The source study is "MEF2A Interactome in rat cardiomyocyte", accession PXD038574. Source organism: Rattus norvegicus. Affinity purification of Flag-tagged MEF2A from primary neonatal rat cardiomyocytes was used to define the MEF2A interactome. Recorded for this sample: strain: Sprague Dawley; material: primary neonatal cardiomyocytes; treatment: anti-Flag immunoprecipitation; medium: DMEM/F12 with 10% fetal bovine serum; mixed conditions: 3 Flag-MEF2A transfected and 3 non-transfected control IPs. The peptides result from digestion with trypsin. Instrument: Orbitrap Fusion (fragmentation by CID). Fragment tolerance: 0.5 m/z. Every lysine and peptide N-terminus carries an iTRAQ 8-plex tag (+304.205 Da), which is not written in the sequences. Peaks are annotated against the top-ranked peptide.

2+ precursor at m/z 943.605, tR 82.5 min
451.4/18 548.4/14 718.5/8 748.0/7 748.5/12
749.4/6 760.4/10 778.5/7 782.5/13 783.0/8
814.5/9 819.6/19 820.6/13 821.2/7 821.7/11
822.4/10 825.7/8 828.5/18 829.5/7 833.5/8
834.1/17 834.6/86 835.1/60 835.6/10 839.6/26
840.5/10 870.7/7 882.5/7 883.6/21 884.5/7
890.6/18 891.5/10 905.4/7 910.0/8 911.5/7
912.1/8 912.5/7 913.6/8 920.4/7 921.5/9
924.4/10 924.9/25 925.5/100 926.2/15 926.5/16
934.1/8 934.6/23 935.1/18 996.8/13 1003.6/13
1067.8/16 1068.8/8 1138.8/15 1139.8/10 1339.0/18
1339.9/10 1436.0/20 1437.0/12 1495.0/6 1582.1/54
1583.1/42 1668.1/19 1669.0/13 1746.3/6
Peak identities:
451.4 → y1
548.4 → b3
718.5 → b9++
748.0 → y9++
748.5 → b5
749.4 → b5 iso1
819.6 → b6
820.6 → b6 iso1
883.6 → y2
884.5 → y2 iso1
890.6 → b7
891.5 → b7 iso1
934.6 → parent-H2O++
996.8 → y3
1003.6 → b8
1067.8 → y4
1068.8 → y4 iso1
1138.8 → y5
1139.8 → y5 iso1
1339.0 → y7
1339.9 → y7 iso1
1436.0 → b9
1437.0 → b9 iso1
1495.0 → y9
Possible peptides:
1. SGVSLAALKK - 99%
PTMs: only the fixed ones
Formula: C64[13C]21H152N21[15N]3O22
Calculated monoisotopic mass: 1885.2129 Da
Explained intensity: 30%
Backbone bonds with an ion: 7 of 9
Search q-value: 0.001
Measured neutral mass: 1885.195 Da